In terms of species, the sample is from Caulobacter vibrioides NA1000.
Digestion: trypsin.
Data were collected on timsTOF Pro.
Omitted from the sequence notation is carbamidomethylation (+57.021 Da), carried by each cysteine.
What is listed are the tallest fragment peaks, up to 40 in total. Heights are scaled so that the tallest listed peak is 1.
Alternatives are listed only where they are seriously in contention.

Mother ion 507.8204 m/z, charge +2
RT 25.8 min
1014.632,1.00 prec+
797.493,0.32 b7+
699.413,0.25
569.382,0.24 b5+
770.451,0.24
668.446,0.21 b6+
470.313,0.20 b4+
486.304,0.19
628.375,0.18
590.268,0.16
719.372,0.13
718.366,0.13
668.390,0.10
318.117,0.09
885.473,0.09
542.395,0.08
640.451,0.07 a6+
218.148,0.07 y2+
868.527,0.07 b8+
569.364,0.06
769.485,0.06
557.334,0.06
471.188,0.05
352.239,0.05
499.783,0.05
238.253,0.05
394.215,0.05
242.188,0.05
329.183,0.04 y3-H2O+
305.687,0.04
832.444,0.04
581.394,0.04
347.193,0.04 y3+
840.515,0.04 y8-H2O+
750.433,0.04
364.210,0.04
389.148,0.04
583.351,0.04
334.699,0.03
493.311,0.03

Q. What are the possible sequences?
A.
  RLLSVVEAK, probability 99%
Apparently also in the isolation window: MDAAAATLPR/2 at m/z 508.76, with b4+ (389.148) | y4+ (486.304) | y6+ (628.375) | y7+ (699.413) | y8+ (770.451)